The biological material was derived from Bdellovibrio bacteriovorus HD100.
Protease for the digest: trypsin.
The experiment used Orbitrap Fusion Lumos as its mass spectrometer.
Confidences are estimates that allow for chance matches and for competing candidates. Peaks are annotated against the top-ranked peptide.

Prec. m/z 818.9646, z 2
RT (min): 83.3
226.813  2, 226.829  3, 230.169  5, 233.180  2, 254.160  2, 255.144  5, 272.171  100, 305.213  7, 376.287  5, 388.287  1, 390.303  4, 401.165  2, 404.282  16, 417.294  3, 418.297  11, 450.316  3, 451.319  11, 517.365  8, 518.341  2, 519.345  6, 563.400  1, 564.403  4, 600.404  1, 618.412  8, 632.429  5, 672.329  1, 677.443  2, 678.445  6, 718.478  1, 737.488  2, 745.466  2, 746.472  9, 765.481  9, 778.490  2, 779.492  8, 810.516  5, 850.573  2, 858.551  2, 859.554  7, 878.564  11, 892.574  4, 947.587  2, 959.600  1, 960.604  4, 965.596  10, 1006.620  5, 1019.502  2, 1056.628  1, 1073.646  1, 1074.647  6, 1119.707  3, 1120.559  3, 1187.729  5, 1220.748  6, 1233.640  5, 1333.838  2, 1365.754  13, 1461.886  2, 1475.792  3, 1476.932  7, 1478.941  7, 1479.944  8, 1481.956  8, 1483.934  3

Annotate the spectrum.
y2 at 272.171; y6 at 672.329; y10 at 1120.559; y11 at 1233.640; b1 at 404.282; b2 at 517.365; b3 at 618.412; b4 at 765.481; b5 at 878.564; b6 at 965.596; b10 at 1365.754; y2-18 at 254.160; y2-17 at 255.144; b3-18 at 600.404; b6-18 at 947.587; a1 at 376.287; a4 at 737.488; a5 at 850.573; internal-PTSD at 401.165; cleaved tag at 305.213

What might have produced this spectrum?
* [+304.2071]-VLTFLSPTSDPR: firm

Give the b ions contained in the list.
b1, b2, b3, b4, b5, b6 and b10.

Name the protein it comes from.
Peptidoglycan glycosyltransferase RodA (rodA, Q6MKD8), residues 219 to 230.

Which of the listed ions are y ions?
y2, y6, y10 and y11.

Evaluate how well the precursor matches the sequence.
The mass error is -0.6 ppm, as the calculated m/z is 818.9651.